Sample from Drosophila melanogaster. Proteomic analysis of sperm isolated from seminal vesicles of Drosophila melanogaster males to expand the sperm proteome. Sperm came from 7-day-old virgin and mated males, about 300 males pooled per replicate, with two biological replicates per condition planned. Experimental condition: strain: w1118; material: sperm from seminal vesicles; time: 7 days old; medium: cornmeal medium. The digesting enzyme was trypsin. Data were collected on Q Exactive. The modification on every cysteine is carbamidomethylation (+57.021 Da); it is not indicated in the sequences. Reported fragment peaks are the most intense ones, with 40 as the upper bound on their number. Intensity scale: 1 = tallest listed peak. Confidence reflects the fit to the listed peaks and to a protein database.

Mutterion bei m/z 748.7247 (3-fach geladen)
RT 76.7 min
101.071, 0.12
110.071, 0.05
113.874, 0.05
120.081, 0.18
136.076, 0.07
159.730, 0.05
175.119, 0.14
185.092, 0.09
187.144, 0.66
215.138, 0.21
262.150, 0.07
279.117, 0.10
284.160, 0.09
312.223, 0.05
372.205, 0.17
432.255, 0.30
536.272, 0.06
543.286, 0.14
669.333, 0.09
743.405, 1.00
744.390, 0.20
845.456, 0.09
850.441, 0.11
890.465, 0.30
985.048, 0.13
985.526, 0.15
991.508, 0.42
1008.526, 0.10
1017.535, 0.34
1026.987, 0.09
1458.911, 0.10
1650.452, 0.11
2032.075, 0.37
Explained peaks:
* 175.119 = y1
* 262.150 = y2
* 432.255 = y4
* 743.405 = y7
* 372.205 = y7^2
* 890.465 = y8
* 991.508 = y9
* 669.333 = b6
* 850.441 = b8-17
* 187.144 = internal LT-28
* 215.138 = internal LT
* 101.071 = immonium Q
* 120.081 = immonium F
Peptide call: INQQGQVVADSLTFPVN(deam)GISR
Confidence: 85%
PTMs: deamidation on N17
Elemental formula: C97H158N28O33
Theoretical neutral mass: 2243.1546 Da
Organism: Drosophila melanogaster
Precursor neutral mass: 2243.152 Da
Order taken from the database: I1-Q6, V7-L12, P15-N17, G18-I19